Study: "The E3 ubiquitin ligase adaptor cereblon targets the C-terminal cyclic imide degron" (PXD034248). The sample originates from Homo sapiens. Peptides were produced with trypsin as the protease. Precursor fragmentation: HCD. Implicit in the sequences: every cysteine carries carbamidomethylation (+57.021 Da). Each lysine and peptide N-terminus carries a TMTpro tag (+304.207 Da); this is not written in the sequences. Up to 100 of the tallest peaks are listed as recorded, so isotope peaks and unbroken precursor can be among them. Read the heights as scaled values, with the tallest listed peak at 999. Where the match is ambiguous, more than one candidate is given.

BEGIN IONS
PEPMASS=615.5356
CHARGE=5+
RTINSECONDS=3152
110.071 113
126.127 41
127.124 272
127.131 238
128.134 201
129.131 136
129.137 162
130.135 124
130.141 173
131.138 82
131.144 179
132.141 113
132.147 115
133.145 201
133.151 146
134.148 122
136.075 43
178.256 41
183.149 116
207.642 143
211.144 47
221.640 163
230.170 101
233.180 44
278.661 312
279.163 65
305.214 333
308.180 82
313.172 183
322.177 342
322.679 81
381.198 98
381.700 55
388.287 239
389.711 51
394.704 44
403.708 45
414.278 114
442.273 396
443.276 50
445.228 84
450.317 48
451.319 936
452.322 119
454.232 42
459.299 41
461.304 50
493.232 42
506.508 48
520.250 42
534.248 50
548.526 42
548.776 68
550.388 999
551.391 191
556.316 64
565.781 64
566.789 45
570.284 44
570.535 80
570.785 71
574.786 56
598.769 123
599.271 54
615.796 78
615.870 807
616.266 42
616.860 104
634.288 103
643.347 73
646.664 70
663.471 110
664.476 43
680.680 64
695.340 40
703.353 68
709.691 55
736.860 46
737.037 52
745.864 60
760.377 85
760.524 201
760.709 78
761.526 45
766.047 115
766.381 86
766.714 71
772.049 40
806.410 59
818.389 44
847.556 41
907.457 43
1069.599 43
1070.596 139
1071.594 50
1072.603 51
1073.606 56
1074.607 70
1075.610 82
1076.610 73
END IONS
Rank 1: HNSYTCEATHKTSTSPIVK (0.99)
Modifications: only the fixed ones
Elemental formula: C115[13C]21H220N30[15N]6O41S
Calculated monoisotopic mass: 3072.6484 Da
Mass error: -2.2 ppm
Intensity explained: 67%
Order not fixed by the main ion series: T9-K11, T12-T14
Annotated peaks:
110.071  imm. H
126.127  reporter
127.124  reporter
127.131  reporter
128.134  reporter
129.131  reporter
129.137  reporter
130.135  reporter
130.141  reporter
131.138  reporter
131.144  reporter
132.141  reporter
132.147  reporter
133.145  reporter
133.151  reporter
134.148  reporter
136.075  imm. Y
183.149  internal PI-CO
211.144  internal PI
221.640  b1++
278.661  b2++
279.163  b2++ iso1
305.214  intact tag
313.172  b3-H2O++
322.177  b3++
322.679  b3++ iso1
394.704  b4-H2O++
403.708  b4++
414.278  a1
442.273  b1
443.276  b1 iso1
445.228  b5-H2O++
451.319  y1
452.322  y1 iso1
454.232  b5++
534.248  b6++
550.388  y2
551.391  y2 iso1
556.316  b2
598.769  b7++
599.271  b7++ iso1
634.288  b8++
643.347  b3
646.664  b11+++
663.471  y3
664.476  y3 iso1
760.524  y4
761.526  y4 iso1
772.049  b15+++
806.410  b4
847.556  y5
907.457  b5